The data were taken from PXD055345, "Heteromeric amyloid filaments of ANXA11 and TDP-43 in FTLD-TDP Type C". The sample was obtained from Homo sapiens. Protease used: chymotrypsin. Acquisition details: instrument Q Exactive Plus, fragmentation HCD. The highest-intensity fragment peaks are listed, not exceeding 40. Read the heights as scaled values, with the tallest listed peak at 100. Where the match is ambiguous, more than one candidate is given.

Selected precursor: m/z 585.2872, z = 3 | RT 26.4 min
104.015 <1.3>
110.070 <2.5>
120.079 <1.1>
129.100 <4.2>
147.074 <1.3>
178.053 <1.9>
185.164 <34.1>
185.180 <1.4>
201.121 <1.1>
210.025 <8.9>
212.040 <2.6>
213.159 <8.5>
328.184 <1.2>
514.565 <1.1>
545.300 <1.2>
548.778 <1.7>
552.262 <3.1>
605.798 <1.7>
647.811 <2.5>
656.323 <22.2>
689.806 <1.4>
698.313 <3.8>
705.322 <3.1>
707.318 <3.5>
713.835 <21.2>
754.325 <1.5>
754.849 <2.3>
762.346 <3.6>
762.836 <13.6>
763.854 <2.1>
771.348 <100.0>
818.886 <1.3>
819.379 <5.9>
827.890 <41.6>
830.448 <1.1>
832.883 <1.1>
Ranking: {"VLDDTNHERERLEQ": 0.99}
Modified residues: none | Chemical formula: C71H116N24O28 | Calculated mass: 1752.8391 Da | Precursor error: +0.4 ppm | Cleavage: one end was not made by the enzyme | Order taken from the database: H7-E8, R9-E10, R11-E13
Ions assigned: 110.070 immonium H; 147.074 y1; 185.164 a2; 213.159 b2; 328.184 b3; 514.565 y12+++; 545.300 y4; 548.778 y8++; 552.262 y13+++; 605.798 y9++; 647.811 y10-NH3++; 656.323 y10++; 705.322 y11-NH3++; 713.835 y11++; 762.346 y12-H2O++; 762.836 y12-NH3++; 771.348 y12++; 818.886 y13-H2O++; 819.379 y13-NH3++; 827.890 y13++; 830.448 y6